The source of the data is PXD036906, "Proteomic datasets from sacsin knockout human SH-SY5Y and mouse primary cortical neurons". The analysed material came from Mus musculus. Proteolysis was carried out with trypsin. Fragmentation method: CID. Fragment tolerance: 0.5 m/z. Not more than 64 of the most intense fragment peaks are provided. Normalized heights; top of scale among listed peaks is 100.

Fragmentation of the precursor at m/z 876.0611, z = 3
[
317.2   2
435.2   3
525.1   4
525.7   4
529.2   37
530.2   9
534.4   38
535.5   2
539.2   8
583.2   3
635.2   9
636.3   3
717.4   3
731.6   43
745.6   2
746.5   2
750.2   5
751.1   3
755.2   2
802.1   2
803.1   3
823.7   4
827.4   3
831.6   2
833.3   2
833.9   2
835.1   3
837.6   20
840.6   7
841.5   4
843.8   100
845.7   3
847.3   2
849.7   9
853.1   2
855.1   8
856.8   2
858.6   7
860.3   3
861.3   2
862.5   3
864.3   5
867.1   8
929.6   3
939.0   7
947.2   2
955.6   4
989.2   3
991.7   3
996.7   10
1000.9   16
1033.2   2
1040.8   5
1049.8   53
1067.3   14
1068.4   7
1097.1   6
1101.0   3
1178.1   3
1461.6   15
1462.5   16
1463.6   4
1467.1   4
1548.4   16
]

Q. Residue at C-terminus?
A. Arginine, symbol R.

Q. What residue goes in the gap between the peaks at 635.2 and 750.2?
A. The residue mass of aspartate (D) is 115.0, which matches the gap of 115.0.

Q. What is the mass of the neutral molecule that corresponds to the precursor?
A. The expression (m/z − 1.00728) × 3 evaluates to 2625.161 Da.

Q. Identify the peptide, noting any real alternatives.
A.
1) [+229.1629]-SPDPERSS[+79.9663]PPMLSADDAEYPR: 85%
2) [+229.1629]-SPDPERS[+79.9663]SPPMLSADDAEYPR: 15%
These differ only in where the modification sits.

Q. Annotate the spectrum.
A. y3 435.2, y5 635.2, y6 750.2, y13 1461.6, y13²⁺ 731.6, y17²⁺ 1000.9, y18²⁺ 1049.8, b1 317.2, b3 529.2, b5 755.2, b11²⁺ 745.6, b15²⁺ 939.0, b16²⁺ 996.7, y7-H2O 847.3, b8-H3PO4 1067.3, b8-H3PO4²⁺ 534.4, b13-NH3²⁺ 837.6, a11 1462.5, y15-NH3²⁺ or y15-H2O²⁺ 849.7, precursor-H3PO4³⁺ 843.8, b3 M+1 530.2, y5 M+1 636.3, y6 M+1 751.1, b8-H3PO4 M+1 1068.4